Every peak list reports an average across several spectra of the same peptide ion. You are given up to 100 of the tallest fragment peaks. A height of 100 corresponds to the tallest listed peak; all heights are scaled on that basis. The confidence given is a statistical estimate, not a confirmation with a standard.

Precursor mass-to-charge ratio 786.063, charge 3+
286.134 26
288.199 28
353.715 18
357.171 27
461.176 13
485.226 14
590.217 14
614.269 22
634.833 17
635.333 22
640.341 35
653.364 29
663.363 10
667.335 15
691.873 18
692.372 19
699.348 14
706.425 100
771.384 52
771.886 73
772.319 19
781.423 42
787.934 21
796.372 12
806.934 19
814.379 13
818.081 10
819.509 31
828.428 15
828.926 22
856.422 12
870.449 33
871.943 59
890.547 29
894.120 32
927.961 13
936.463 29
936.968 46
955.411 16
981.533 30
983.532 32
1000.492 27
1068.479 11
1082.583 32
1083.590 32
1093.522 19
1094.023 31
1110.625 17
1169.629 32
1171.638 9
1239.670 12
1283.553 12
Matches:
- AVDAQESLC[Carbamidomethyl]GGVSVLVMGHLTGR - very high, 99%
Formula: C98H166N30O33S2
Share of listed intensity explained: 50%
Bonds covered: 14 of 22
Peak labels:
286.134,b3
357.171,b4
485.226,b5
614.269,b6
640.341,y6
663.363,y13++
691.873,y14++
692.372,y14++ iso1
771.384,y7
771.886,y15++
796.372,b8-H2O
814.379,b8
828.428,y16++
828.926,y16++ iso1
870.449,y8
871.943,y17++
936.463,y18++
936.968,y18++ iso1
983.532,y9
1000.492,y19++
1093.522,y21++
1094.023,y21++ iso1
1169.629,y11

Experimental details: The origin of the sample is Zea mays. Fragmentation mode: CID.